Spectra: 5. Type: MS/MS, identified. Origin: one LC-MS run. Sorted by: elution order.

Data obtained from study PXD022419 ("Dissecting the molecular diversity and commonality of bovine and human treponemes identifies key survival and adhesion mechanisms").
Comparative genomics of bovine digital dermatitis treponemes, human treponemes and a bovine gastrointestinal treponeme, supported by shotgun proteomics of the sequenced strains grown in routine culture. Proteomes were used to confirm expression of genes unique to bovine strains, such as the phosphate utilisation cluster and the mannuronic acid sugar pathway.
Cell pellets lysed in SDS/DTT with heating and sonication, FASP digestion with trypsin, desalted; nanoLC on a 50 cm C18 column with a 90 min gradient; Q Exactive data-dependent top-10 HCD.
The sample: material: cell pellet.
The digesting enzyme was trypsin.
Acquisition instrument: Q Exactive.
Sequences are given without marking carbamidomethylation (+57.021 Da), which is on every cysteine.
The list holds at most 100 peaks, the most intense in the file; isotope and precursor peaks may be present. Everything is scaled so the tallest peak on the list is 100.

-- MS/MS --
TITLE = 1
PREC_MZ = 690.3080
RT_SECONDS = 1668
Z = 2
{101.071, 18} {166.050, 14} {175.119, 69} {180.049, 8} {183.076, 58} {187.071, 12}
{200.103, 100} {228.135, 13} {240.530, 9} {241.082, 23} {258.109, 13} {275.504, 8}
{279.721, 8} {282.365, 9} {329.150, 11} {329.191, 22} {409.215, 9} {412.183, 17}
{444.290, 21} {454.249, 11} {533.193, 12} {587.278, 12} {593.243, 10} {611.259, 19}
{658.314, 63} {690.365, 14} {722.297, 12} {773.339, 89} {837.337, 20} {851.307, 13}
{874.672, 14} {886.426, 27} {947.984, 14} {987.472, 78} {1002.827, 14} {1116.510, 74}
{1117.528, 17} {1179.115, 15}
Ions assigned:
y1 175.119
y7 837.337
b2 200.103
b3 329.150
b6 658.314
y3-CH4SO 329.191
y5-CH4SO 587.278
y7-CH4SO 773.339
y8-CH4SO 886.426
y9-CH4SO 987.472
b2-NH3 183.076
b4-H2O 412.183
Q immonium 101.071
Call: AQETIDAEEAM[Oxidation]R
Reliability: 0.90
Modified residues: oxidation on M11; Precursor error: -1.5 ppm; Matched intensity: 60%; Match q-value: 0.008; From protein: Signal recognition particle protein (ffh, A0A0B7GUU0); Residues the ladder does not order: A1-Q2, T4-I5, A7-M11

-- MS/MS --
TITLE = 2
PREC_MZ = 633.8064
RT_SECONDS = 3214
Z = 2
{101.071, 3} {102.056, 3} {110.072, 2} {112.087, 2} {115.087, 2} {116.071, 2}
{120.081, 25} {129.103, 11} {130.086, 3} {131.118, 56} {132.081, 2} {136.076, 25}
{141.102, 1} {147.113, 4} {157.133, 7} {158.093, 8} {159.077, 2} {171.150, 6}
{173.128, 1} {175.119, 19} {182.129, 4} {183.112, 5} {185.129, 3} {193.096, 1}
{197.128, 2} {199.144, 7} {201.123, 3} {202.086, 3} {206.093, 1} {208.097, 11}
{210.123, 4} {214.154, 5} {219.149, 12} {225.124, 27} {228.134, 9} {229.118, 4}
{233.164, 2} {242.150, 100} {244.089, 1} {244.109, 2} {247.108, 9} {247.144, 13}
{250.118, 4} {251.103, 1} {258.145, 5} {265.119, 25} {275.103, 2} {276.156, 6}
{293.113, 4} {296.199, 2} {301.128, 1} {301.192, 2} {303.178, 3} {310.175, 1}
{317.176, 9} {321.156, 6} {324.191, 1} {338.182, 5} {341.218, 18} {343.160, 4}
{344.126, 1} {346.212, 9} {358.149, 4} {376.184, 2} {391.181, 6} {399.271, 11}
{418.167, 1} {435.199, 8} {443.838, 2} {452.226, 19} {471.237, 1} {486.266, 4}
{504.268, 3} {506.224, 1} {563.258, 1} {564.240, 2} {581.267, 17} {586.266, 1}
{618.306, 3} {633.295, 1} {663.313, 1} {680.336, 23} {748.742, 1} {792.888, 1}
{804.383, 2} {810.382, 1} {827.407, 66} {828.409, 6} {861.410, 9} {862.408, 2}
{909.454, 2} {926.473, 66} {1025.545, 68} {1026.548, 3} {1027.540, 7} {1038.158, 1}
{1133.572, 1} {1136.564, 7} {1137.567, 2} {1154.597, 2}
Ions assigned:
y1 147.113
y2 276.156
y3 391.181
y4 504.268
y5 618.306
y6 804.383
y7 861.410
b2 293.113
y1-H2O 129.103
y1-NH3 130.086
y2-H2O 258.145
b2-H2O 275.103
a1 102.056
a2 265.119
Y immonium 136.076
y7 isotope 862.408
Call: EYIGWNLDEK
Reliability: 0.90
Modified residues: none; Precursor error: +4.3 ppm; Matched intensity: 13%; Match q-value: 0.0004; Residues the ladder does not order: E1-Y2
Likely interfering peptide: LQVVFVENYR (2+), giving y1 175.119, b2 242.150, y2 338.182, b3 341.218, y3 452.226, y4 581.267, y5 680.336, y6 827.407, y7 926.473, y8 1025.545

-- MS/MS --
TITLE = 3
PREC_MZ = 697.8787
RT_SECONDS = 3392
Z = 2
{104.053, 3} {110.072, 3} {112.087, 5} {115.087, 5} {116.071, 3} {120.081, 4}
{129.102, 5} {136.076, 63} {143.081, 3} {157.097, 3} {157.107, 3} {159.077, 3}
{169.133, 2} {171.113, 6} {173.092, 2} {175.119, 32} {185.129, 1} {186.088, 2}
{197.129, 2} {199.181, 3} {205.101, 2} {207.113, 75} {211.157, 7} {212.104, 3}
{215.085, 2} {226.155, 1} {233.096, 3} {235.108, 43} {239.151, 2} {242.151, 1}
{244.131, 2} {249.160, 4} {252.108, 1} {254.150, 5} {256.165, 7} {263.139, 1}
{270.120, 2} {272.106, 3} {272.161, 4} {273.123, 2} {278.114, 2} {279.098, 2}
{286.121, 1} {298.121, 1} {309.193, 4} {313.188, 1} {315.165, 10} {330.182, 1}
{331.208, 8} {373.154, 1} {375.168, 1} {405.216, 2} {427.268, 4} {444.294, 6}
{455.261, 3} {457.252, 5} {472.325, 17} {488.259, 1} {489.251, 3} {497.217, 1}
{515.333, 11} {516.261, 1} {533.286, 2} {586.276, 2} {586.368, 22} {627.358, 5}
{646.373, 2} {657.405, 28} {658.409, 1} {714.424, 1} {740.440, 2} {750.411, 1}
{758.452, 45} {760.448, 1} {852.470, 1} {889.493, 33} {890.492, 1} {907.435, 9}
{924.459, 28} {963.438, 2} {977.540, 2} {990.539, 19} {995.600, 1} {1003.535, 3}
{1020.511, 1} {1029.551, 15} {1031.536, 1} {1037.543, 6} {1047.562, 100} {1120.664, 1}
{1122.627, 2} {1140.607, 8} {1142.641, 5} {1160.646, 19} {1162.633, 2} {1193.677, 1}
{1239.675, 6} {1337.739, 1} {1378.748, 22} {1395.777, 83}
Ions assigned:
y1 175.119
y3 331.208
y4 444.294
y5 515.333
y6 586.368
y7 657.405
y8 758.452
y9 889.493
y10 990.539
y11 1047.562
y12 1160.646
b2 235.108
b4 405.216
y1-H2O 157.107
y4-NH3 427.268
y8-H2O 740.440
y11-H2O 1029.551
y12-H2O 1142.641
b3-H2O 330.182
a2 207.113
internal AA-CO 115.087
internal GV-CO 129.102
internal AA 143.081
internal GV 157.097
internal GT 159.077
internal IG 171.113
internal TA 173.092
internal AL 185.129
internal TM-CO 205.101
internal TM-H2O 215.085
internal TM 233.096
internal ALG 242.151
internal TAA 244.131
internal IGT-H2O 254.150
internal AAL 256.165
internal IGT 272.161
internal AALG 313.188
internal TAAA 315.165
internal MTAA 375.168
M immonium 104.053
R-NH3 immonium 112.087
Y immonium 136.076
y7 isotope 658.409
y9 isotope 890.492
Call: AYIGTMTAAALGVR
Reliability: 0.99
Modified residues: none; Precursor error: +2.9 ppm; Matched intensity: 68%; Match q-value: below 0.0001; Residues the ladder does not order: A1-Y2, G12-V13

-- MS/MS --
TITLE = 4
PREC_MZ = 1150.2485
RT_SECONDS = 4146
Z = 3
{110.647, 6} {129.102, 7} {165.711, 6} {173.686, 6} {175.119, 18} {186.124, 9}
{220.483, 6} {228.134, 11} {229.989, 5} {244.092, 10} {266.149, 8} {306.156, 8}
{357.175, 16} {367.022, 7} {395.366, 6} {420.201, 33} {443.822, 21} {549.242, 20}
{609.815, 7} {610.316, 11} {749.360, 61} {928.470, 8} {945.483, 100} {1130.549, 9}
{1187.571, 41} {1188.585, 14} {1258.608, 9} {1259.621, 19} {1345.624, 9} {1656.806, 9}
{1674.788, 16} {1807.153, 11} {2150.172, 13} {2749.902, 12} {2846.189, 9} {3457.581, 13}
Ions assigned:
y1 175.119
y2 306.156
y3 420.201
y4 549.242
y6 749.360
y8 945.483
y10 1130.549
y11 1187.571
y12 1258.608
y13 1345.624
y16 1674.788
b2 228.134
b3 357.175
y8-NH3 928.470
y16-H2O 1656.806
internal GK 186.124
internal NE 244.092
Call: INEYGKENVGLIVMTITNNSAGGQPVSIENMR
Reliability: 0.90
Modified residues: none; Precursor error: +3.2 ppm; Matched intensity: 68%; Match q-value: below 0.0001; From protein: Tryptophanase (tnaA, A0AAE6M6Z0); Residues the ladder does not order: I1-N2, Y4-I16, T17-N19, G23-Q24, P25-V26, S27-I28

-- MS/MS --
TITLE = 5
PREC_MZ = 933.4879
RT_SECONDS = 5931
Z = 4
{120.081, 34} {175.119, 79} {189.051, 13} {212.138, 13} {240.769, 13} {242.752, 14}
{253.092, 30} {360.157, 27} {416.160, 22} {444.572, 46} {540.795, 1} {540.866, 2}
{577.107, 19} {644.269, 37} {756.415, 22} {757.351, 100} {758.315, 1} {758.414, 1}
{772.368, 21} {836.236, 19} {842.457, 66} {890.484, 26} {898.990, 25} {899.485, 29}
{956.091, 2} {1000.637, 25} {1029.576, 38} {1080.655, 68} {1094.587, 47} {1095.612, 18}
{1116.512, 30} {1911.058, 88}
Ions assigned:
y1 175.119
y9 1080.655
y13^2+ 756.415
y15^2+ 842.457
y16^2+ 898.990
y19^2+ 1094.587
b2 253.092
b3 416.160
b5 644.269
b6 757.351
b9 1116.512
b13^2+ 772.368
y16-NH3^2+ 890.484
internal PFD 360.157
F immonium 120.081
y16^2+ isotope 899.485
Call: DHYLDLPFDLSNIMFILTANTTDTIPRPLLDR
Reliability: 0.90
Modified residues: none; Precursor error: +4.0 ppm; Matched intensity: 68%; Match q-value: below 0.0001; From protein: Lon protease (lon, A0A0B7GSF2); Residues the ladder does not order: D1-H2, L4-D5, P7-D9, L10-I13, M14-I16, T18-A19, N20-D23, T24-D31